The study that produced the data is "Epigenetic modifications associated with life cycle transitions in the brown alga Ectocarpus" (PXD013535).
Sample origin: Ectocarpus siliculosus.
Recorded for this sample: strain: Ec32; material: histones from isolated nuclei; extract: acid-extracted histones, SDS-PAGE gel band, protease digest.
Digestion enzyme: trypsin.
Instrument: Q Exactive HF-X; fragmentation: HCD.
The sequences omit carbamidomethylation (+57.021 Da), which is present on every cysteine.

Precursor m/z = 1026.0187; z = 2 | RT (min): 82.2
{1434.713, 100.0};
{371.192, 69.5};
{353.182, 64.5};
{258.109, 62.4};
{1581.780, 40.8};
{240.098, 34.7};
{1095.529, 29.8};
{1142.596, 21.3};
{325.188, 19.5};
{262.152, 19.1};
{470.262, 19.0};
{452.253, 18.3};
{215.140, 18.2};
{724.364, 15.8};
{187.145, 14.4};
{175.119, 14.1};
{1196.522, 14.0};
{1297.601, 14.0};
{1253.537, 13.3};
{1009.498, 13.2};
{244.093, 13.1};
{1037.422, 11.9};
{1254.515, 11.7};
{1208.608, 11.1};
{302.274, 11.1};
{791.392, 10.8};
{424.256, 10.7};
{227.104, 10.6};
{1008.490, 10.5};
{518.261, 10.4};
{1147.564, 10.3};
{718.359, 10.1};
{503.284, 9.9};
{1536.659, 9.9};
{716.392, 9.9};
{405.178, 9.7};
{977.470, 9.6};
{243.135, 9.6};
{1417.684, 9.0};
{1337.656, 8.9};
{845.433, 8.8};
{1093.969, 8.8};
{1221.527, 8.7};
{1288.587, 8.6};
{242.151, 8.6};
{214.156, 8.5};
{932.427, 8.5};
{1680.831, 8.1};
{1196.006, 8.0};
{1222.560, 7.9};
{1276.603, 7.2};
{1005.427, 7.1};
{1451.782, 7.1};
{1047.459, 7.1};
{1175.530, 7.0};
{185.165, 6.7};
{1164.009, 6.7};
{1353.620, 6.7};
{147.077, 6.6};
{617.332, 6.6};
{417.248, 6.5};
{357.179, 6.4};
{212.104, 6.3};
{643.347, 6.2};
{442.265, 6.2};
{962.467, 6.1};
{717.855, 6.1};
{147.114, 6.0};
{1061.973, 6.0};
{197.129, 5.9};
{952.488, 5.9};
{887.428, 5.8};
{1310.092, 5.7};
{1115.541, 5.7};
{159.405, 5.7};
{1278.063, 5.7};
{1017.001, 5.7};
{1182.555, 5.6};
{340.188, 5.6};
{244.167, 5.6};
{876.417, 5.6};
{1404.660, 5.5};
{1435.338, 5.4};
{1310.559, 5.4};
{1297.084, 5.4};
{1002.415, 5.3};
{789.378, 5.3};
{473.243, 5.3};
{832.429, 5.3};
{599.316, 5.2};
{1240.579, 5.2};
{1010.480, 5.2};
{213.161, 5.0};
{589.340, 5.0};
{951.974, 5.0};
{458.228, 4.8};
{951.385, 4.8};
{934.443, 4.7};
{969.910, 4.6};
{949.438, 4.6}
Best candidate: EQLVFPEISYENVDQIK (0.99)
Modifications: none; Elemental formula: C93H143N21O31; Calculated mass: 2050.0259 Da; Mass error: -1.5 ppm; Backbone bonds with an ion: 12 of 16; Protein's organism: Ectocarpus siliculosus; Stretches of unproven order: E1-Q2, N12-V13, D14-I16
Matched peaks: 1434.713 -> y12; 371.192 -> b3; 353.182 -> b3-H2O; 258.109 -> b2; 1581.780 -> y13; 240.098 -> b2-H2O; 1095.529 -> y9; 470.262 -> b4; 452.253 -> b4-H2O; 215.140 -> internal-EI-CO; 1009.498 -> y8 iso1; 244.093 -> internal-EN; 1208.608 -> y10; 791.392 -> y13++; 227.104 -> internal-PE; 1008.490 -> y8; 718.359 -> y12++ iso1; 503.284 -> y4; 716.392 -> y6; 243.135 -> internal-EI; 1417.684 -> y12-NH3; 1337.656 -> y11; 845.433 -> y7; 242.151 -> internal-QL; 214.156 -> internal-QL-CO; 1680.831 -> y14; 185.165 -> internal-LV-CO; 617.332 -> b5; 357.179 -> internal-DQI; 442.265 -> a4; 717.855 -> y12++; 147.114 -> y1; 952.488 -> y16-H2O++; 1017.001 -> prec-H2O++; 340.188 -> internal-PEI; 832.429 -> y14-NH3++; 599.316 -> b5-H2O; 213.161 -> internal-LV